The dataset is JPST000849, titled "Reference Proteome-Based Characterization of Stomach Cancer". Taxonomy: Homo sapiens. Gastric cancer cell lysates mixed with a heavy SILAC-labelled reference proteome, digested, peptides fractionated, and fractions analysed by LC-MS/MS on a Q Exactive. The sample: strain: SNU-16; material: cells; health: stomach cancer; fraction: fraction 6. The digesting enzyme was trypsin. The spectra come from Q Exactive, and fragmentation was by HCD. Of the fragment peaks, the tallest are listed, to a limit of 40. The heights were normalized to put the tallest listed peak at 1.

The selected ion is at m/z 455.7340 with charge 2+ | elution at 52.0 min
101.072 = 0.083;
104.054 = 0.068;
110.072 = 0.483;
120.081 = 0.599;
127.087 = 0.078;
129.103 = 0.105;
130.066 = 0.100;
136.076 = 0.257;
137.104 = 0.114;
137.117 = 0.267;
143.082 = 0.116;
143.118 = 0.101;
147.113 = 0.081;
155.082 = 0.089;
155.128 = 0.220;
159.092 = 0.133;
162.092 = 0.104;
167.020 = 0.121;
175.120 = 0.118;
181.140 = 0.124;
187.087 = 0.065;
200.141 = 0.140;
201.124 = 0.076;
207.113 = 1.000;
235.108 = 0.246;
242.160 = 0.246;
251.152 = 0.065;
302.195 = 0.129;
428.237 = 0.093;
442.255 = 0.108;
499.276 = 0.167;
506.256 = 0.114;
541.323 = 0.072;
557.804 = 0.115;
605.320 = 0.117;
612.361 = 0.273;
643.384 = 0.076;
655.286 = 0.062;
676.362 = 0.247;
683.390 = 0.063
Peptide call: SFAVGM[Oxidation]FK[Label:13C(6)15N(2)]
Conf.: 0.99
Also possible: n/a
PTMs: oxidation on M6 and a heavy SILAC label on K8
Molecular formula: C36[13C]6H63N7[15N]2O11S
Calculated monoisotopic mass: 909.4510 Da
Share of listed intensity explained: 51%
Bonds covered: 5 of 7
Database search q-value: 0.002
Source protein: Very long-chain specific acyl-CoA dehydrogenase, mitochondrial (ACADVL, P49748)
Order taken from the database: S1-F2, G5-M6
Explained peaks: 104.054 (Imm-M), 120.081 (Imm-F), 137.117 (y(1)-18), 155.128 (y(1)), 207.113 (a(2)), 235.108 (b(2)), 302.195 (y(2)), 442.255 (y(4)-64), 506.256 (y(4)), 541.323 (y(5)-64), 605.320 (y(5)), 612.361 (y(6)-64), 676.362 (y(6))